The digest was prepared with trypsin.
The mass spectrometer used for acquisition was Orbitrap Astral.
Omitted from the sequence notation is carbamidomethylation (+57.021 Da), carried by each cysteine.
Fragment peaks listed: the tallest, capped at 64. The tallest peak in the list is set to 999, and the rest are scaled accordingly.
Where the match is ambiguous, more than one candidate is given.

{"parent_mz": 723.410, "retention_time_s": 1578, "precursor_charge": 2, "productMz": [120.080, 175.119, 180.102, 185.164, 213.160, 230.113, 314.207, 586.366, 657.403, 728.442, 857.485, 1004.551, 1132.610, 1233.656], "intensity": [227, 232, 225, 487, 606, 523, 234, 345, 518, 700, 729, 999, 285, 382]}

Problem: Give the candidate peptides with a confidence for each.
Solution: VLTQFEAAGIIQR (0.99)

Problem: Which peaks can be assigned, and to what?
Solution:
120.080 imm. F
175.119 y1
185.164 a2
213.160 b2
230.113 internal-TQ
314.207 b3
586.366 y5
657.403 y6
728.442 y7
857.485 y8
1004.551 y9
1132.610 y10
1233.656 y11

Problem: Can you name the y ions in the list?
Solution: y1, y5, y6, y7, y8, y9, y10 and y11.

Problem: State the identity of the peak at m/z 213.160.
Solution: m/z 213.160 is due to b2, that is, the first 2 residues (VL), charge 1+.